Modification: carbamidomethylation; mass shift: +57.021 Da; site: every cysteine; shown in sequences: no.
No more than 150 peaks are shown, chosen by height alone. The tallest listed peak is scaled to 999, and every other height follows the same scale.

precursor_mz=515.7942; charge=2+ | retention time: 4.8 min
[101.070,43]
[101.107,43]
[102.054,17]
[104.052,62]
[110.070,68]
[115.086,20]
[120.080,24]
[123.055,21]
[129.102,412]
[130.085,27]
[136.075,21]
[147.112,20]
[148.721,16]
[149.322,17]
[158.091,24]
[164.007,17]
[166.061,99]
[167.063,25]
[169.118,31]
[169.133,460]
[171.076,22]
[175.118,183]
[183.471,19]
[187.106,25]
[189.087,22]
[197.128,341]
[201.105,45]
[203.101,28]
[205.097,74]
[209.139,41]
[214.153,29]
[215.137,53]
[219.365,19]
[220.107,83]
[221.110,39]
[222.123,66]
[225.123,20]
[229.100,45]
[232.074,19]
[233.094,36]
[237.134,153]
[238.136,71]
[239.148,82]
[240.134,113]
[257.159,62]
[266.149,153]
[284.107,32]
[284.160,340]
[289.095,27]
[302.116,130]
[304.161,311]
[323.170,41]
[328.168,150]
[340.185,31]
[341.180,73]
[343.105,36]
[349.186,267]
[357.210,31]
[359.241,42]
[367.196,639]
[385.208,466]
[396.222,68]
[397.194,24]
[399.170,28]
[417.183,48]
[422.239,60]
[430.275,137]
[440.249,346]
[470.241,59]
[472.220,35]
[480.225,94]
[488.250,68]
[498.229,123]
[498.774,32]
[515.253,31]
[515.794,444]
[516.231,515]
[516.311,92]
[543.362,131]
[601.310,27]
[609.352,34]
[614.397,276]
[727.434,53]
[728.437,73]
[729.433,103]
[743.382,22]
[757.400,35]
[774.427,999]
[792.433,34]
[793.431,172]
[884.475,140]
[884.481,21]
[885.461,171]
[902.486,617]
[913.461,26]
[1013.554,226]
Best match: KQCALAALR (0.99)
Modifications: only the fixed ones
Monoisotopic mass: 1029.5753 Da
Mass error: -1.4 ppm
Intensity explained: 32%
Cleavages seen: 8 of 8
Measured neutral mass: 1029.574 Da
Order not shown by the fragments: none
Peak labels:
Q immonium: 101.070
a1: 101.107
y1-17: 158.091
y1: 175.118
b2-18: 239.148
b2-17: 240.134
b2: 257.159
b6-17(2+): 328.168
y3: 359.241
b3: 417.183
y4: 430.275
precursor(2+): 515.794
y5: 543.362
b5: 601.310
y6: 614.397
b7: 743.382
y7-17: 757.400
y7: 774.427
y8-17: 885.461
y8: 902.486

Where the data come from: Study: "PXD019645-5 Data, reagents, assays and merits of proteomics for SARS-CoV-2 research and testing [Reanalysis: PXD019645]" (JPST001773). The protein sample was treated with trypsin for digestion. The instrument used was Orbitrap Fusion Lumos.